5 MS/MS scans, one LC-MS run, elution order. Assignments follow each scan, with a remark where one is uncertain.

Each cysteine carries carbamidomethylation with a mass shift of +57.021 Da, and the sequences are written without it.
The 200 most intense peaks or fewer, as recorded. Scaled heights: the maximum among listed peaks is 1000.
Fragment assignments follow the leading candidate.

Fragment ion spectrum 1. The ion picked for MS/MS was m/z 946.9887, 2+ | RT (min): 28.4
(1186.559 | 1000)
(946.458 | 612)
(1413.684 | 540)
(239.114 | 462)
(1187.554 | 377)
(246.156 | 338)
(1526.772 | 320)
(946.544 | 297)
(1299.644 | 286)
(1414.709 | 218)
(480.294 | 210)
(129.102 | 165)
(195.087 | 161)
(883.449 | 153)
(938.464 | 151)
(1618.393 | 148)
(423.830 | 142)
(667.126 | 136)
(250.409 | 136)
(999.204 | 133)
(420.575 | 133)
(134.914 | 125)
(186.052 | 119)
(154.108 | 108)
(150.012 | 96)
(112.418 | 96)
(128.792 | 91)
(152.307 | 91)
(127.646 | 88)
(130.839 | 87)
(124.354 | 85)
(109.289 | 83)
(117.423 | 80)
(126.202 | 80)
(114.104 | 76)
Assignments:
- y2 +AR, 246.16
- y10, 1186.56
- y11 +L, 1299.64
- y12 +N, 1413.68
- y13 +L, 1526.77
- b2 +TH, 239.11
- b4 +KL, 480.29
- y10 13C, 1187.55
Peptide: THKLNLPQNVNAW[Oxidation]DAR
Probability: 35%

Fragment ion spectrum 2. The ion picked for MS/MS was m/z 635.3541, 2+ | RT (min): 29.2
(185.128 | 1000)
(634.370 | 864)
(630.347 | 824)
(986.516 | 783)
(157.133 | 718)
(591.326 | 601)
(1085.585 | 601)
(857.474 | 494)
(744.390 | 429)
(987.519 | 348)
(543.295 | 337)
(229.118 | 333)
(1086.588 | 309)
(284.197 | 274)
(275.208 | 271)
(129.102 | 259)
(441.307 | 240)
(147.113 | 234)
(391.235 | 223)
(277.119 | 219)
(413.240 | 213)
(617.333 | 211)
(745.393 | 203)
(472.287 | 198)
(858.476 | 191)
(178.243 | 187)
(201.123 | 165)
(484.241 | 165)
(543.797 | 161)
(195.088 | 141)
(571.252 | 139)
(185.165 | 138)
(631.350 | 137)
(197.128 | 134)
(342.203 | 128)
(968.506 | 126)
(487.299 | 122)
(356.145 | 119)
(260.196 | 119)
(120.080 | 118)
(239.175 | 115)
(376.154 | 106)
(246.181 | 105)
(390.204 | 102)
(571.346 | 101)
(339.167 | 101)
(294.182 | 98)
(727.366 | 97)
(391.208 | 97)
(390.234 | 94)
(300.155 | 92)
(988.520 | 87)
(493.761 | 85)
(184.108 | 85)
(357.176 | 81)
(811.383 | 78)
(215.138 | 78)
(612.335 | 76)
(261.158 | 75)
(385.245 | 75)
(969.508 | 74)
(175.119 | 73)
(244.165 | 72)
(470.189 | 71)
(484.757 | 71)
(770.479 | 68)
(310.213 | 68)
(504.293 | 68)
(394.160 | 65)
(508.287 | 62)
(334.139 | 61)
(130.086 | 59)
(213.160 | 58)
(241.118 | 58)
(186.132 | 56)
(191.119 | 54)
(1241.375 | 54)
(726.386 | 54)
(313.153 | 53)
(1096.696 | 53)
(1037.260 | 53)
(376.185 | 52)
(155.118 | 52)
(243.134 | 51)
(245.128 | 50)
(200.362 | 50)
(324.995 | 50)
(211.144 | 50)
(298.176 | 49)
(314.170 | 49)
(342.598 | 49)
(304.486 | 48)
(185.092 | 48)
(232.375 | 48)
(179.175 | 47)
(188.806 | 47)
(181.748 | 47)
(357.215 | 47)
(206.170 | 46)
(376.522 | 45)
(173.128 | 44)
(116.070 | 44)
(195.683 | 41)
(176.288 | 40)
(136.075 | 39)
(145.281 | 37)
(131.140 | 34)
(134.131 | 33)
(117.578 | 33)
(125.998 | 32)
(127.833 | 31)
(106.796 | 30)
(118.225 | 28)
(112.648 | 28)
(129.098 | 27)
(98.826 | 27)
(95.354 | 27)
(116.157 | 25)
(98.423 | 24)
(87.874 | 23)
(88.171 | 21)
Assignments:
- y1 +K, 147.11
- y2 +K, 275.21
- y3 +D, 390.23
- y5 +PE[Methyl], 630.35
- y6 +N, 744.39
- y7 +I, 857.47
- y8 +E, 986.52
- y8²⁺, 493.76
- y9 +V, 1085.59
- y9²⁺, 543.30
- b2 +AL, 185.13
- b3 +V, 284.20
- b4 +E, 413.24
- y1-H2O, 129.10
- y1-NH3, 130.09
- y5-H2O, 612.34
- y6-H2O, 726.39
- y6-NH3, 727.37
- y8-H2O, 968.51
- y8-H2O²⁺, 484.76
- y10-NH3²⁺, 591.33
- a2, 157.13
- a4, 385.25
- int. LV-CO, 185.17
- int. VE-CO, 201.12
- int. LV, 213.16
- int. EI-CO, 215.14
- int. VE, 229.12
- int. PE[Methyl], 241.12
- int. EI, 243.13
- int. EIN-H2O, 339.17
- int. LVE, 342.20
- int. PE[Methyl]D, 356.15
- int. EIN, 357.18
- int. NPE[Methyl]D, 470.19
- int. PE[Methyl]DK, 484.24
- b2 13C, 186.13
- y9²⁺ 13C, 543.80
- y5 13C, 631.35
- y6 13C, 745.39
- y7 13C, 858.48
- y8-H2O 13C, 969.51
- y8 13C, 987.52
- y8 13C2, 988.52
- y9 13C, 1086.59
Peptide: ALVEINPE[Methyl]DKK
Probability: 85%
Calculated mass: 1268.6976 Da; Matched intensity: 63%; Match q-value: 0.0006; Organism: Prevotella intermedia; Residues the ladder does not order: A1-L2, P7-E8

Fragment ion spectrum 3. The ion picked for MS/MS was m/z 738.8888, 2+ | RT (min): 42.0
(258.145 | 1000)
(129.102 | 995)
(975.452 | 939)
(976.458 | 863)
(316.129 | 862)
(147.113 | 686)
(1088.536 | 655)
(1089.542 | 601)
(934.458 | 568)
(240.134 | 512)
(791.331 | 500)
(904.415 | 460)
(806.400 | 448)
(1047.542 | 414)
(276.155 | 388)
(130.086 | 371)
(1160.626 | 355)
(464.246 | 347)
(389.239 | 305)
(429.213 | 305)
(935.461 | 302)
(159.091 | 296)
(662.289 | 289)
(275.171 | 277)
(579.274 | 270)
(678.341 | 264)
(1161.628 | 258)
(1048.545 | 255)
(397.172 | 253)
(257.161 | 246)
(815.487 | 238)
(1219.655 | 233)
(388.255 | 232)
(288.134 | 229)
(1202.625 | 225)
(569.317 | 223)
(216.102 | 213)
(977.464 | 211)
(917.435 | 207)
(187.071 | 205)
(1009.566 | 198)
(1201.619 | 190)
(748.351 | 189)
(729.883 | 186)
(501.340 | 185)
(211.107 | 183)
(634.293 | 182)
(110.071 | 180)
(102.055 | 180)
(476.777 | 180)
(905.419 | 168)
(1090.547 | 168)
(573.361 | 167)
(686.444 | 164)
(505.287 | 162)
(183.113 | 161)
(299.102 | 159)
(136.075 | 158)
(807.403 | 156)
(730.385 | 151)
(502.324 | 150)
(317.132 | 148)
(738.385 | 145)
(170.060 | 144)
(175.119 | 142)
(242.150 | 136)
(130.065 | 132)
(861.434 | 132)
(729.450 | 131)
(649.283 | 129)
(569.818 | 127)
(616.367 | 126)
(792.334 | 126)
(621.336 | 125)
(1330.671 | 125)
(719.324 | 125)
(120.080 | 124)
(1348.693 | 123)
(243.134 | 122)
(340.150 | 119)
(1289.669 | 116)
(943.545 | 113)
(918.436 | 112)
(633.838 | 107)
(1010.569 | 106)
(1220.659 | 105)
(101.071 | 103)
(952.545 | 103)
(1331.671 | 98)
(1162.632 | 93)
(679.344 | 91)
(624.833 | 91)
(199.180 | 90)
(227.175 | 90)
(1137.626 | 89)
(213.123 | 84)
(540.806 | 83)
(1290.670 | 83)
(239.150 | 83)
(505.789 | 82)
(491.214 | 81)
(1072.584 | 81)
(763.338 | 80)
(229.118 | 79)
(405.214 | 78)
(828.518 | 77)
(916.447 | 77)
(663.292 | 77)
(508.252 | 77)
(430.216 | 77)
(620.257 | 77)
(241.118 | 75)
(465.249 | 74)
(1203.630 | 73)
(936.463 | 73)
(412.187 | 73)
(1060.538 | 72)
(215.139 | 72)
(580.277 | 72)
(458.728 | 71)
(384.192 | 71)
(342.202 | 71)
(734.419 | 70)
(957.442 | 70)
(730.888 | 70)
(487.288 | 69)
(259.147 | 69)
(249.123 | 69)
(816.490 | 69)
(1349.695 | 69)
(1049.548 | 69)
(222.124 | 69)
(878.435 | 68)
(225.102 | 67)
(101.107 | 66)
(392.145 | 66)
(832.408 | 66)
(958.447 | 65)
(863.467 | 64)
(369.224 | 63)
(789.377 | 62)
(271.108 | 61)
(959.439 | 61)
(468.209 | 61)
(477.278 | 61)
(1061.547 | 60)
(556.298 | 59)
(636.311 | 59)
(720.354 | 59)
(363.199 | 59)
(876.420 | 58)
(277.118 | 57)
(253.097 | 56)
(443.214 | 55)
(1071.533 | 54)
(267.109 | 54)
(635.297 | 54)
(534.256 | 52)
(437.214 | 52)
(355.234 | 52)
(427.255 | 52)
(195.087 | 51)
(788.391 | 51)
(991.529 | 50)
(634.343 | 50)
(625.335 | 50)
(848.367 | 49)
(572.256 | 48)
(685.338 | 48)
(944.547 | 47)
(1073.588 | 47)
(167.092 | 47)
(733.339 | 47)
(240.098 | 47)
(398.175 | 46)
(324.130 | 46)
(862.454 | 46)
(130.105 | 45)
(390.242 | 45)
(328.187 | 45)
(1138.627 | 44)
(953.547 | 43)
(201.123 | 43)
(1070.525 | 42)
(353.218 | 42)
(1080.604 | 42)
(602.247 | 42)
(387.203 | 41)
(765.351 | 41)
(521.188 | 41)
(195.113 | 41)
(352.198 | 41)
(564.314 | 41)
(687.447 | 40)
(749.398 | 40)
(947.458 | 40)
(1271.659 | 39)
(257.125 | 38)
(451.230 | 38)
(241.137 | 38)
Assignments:
- y1 +K, 147.11
- y2 +E, 276.16
- y3 +L, 389.24
- y4 +L, 502.32
- y5 +A, 573.36
- y6 +L, 686.44
- y7 +E, 815.49
- y8 +H, 952.55
- y8²⁺, 476.78
- y9 +G, 1009.57
- y9²⁺, 505.29
- y10 +A, 1080.60
- y10²⁺, 540.81
- y11 +G, 1137.63
- y11²⁺, 569.32
- y12²⁺ +E, 633.84
- b2 +[Glu->pyro-Glu]-EV, 211.11
- b3 +E, 340.15
- b4 +G, 397.17
- b5 +A, 468.21
- b7 +GH, 662.29
- b8 +E, 791.33
- b9 +L, 904.42
- b10 +A, 975.45
- b11 +L, 1088.54
- b12 +L, 1201.62
- b13 +E, 1330.67
- y1-H2O, 129.10
- y1-NH3, 130.09
- y2-H2O, 258.15
- y12-H2O²⁺, 624.83
- b10-H2O, 957.44
- b11-H2O, 1070.53
- a2, 183.11
- a7, 634.29
- a8, 763.34
- a9, 876.42
- a10, 947.46
- a11, 1060.54
- precursor-H2O²⁺, 729.88
- int. GH-CO, 167.09
- int. EG, 187.07
- int. GH, 195.09
- int. LL-CO, 199.18
- int. VE-CO, 201.12
- int. EL-CO, 215.14
- int. LL, 227.18
- int. VE, 229.12
- int. EL, 243.13
- int. HE, 267.11
- int. GHE, 324.13
- int. ELAL, 427.26
- int. GHEL, 437.21
- int. HELA, 451.23
- imm. K, 101.11
- imm. E, 102.06
- imm. H, 110.07
- y1-H2O 13C, 130.11
- y2-H2O 13C, 259.15
- y3 13C, 390.24
- b4 13C, 398.18
- y8²⁺ 13C, 477.28
- y9²⁺ 13C, 505.79
- y11²⁺ 13C, 569.82
- y12-H2O²⁺ 13C, 625.34
- y12²⁺ 13C, 634.34
- a7 13C, 635.30
- b7 13C, 663.29
- y6 13C, 687.45
- precursor-H2O²⁺ 13C, 730.39
- precursor-H2O²⁺ 13C2, 730.89
- b8 13C, 792.33
- y7 13C, 816.49
- b9 13C, 905.42
- y8 13C, 953.55
- b10-H2O 13C, 958.45
- b10 13C, 976.46
- b10 13C2, 977.46
- y9 13C, 1010.57
- a11 13C, 1061.55
- b11-H2O 13C, 1071.53
- b11 13C, 1089.54
- b11 13C2, 1090.55
- y11 13C, 1138.63
- b12 13C, 1202.63
- b12 13C2, 1203.63
- b13 13C, 1331.67
Peptide: [Glu->pyro-Glu]-EVEGAGHELALLEK
Probability: 70%

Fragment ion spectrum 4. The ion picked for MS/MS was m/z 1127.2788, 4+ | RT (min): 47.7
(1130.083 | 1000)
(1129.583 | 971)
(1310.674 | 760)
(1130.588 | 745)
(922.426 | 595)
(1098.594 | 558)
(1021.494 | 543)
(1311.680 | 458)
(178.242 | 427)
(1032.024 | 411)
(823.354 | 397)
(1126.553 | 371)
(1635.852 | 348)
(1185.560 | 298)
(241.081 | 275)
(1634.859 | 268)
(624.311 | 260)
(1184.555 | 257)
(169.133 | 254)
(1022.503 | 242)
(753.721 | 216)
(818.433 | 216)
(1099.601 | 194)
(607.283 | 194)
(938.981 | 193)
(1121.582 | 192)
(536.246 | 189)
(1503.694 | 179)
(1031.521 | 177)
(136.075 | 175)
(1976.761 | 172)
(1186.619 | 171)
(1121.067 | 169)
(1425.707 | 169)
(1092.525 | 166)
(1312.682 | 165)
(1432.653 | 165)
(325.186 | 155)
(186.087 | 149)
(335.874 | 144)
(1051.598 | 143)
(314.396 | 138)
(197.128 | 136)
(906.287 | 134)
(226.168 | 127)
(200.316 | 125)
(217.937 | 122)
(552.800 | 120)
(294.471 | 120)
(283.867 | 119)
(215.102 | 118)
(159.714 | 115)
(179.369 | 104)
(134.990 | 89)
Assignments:
- y9, 1098.59
- y11 +PD, 1310.67
- y12 +N[Deamidated], 1425.71
- y14 +PL, 1635.85
- y14²⁺, 818.43
- y19²⁺, 1032.02
- y21³⁺ +PV, 753.72
- y22²⁺ +L, 1186.62
- b2 +VD, 215.10
- b7, 823.35
- b8 +V, 922.43
- b9 +V, 1021.49
- b10 +Y, 1184.56
- b12 +M[Oxidation]T, 1432.65
- b13 +A, 1503.69
- y21-H2O²⁺, 1121.07
- int. PV-CO, 169.13
- int. GQ, 186.09
- int. PV, 197.13
- imm. Y, 136.08
- b9 13C, 1022.50
- y9 13C, 1099.60
- b10 13C, 1185.56
- y11 13C, 1311.68
- y11 13C2, 1312.68
Peptide: VDLDNEHVVYM[Oxidation]TAEEEEDLPVGQGNAPLN[Deamidated]PDGTFIRDYVK
Probability: 70%
Not ruled out: VDLDNEHVVYM[Oxidation]TAEEEEDLPVGQGNAPLNPDGTFIRDYVK picked at isotope +1, 5%

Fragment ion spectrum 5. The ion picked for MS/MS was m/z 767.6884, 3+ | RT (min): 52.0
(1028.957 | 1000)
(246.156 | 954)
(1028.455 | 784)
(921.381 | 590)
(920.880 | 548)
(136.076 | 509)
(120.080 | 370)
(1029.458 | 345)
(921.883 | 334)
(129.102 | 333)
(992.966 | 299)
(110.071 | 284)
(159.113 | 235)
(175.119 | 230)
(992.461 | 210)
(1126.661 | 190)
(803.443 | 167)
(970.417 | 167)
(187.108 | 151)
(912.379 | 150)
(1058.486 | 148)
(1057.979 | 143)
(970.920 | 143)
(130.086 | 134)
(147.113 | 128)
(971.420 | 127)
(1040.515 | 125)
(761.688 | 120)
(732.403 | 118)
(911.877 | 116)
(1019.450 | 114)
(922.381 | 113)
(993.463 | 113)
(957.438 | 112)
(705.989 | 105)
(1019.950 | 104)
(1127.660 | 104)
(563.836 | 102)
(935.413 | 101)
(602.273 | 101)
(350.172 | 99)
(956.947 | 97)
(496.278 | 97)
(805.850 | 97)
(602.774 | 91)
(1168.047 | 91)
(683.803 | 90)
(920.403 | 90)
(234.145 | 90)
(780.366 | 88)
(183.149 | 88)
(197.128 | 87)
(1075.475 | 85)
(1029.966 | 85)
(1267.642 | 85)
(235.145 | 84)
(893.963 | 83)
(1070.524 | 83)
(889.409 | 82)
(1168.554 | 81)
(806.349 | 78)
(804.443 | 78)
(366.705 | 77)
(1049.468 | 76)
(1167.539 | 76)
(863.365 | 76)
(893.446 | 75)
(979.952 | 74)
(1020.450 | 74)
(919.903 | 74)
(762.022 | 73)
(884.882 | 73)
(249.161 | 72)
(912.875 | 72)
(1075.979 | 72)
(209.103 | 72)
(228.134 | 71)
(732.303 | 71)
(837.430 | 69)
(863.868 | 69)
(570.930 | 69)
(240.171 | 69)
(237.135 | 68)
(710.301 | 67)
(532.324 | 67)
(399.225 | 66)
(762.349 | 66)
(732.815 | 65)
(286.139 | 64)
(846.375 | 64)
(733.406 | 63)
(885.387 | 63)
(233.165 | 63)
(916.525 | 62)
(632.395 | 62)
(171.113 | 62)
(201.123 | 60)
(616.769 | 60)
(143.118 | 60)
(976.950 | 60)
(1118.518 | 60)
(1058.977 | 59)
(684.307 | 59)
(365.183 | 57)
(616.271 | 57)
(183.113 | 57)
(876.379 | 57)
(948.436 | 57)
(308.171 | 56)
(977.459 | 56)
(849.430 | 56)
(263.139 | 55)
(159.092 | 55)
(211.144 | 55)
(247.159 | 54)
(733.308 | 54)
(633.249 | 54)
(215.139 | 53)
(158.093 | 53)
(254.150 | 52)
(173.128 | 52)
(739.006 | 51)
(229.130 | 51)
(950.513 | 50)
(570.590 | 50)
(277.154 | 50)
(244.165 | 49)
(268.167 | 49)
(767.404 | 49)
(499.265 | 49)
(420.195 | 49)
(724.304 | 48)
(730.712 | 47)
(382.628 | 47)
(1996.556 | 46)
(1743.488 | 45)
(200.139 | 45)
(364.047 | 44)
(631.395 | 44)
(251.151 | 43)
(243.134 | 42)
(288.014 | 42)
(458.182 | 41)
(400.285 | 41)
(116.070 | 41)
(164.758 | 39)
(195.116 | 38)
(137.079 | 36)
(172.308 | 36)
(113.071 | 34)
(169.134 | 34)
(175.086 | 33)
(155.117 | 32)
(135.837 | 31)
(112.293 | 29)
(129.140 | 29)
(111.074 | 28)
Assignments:
- y1 +R, 175.12
- y2 +A, 246.16
- y9, 1070.52
- y16²⁺, 919.90
- y18²⁺ +YL, 1057.98
- b2 +SV, 187.11
- b3 +Y, 350.17
- b7, 876.38
- y1-NH3, 158.09
- y2-NH3, 229.13
- y10-NH3, 1167.54
- y18-NH3²⁺, 1049.47
- a2, 159.11
- precursor-H2O³⁺, 761.69
- imm. F, 120.08
- imm. Y, 136.08
- imm. Y 13C, 137.08
- y2 13C, 247.16
- precursor-H2O³⁺ 13C, 762.02
- y16²⁺ 13C, 920.40
- y18²⁺ 13C, 1058.49
Peptide: SVYLEVFGPSNYIGVNYDAR plus a calcium ion in place of two protons (+37.947 Da), site not determined
Probability: 40%

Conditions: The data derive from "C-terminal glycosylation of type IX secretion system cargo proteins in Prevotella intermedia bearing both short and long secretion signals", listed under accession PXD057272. The biological source of the sample is Prevotella intermedia ATCC 25611 = DSM 20706. Sample details: strain: ATCC 25611; medium: brain-heart infusion and tryptic soy broth with hemin, vitamin K and cysteine; time: 24 h growth. Enzyme: trypsin. The peptides were measured on Orbitrap Fusion Lumos.